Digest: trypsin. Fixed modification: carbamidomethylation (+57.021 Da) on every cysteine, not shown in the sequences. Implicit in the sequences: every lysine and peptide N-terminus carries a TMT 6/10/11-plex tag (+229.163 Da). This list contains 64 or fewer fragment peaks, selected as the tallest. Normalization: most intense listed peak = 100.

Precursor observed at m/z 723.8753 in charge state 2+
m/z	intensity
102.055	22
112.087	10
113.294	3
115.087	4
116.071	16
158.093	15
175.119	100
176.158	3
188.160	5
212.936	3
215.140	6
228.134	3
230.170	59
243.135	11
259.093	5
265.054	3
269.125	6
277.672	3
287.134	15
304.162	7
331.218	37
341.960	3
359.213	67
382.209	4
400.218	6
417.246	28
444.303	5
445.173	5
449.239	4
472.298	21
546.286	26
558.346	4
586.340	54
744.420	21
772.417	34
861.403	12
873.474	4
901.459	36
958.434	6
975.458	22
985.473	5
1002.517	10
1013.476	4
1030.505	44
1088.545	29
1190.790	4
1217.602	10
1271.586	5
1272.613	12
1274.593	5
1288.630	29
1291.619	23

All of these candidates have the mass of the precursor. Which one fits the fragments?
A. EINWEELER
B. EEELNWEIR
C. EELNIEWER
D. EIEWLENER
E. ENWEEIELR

A

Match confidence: 99%
What each peak is:
102.06 → Imm-E
112.09 → Imm-R-NH3
158.09 → y1-NH3
175.12 → y1
215.14 → int. EL-CO
228.13 → int. IN
230.17 → intact tag
243.14 → int. EL
259.09 → int. EE
287.13 → y2-NH3
304.16 → y2
331.22 → a1
359.21 → b1
400.22 → y3-NH3
417.25 → y3
444.30 → a2
445.17 → int. WEE
472.30 → b2
546.29 → y4
558.35 → a3
586.34 → b3
744.42 → a4
772.42 → b4
861.40 → y6
901.46 → b5
958.43 → y7-NH3
975.46 → y7
1013.48 → b6-NH3
1030.51 → b6
1088.55 → y8
1272.61 → b8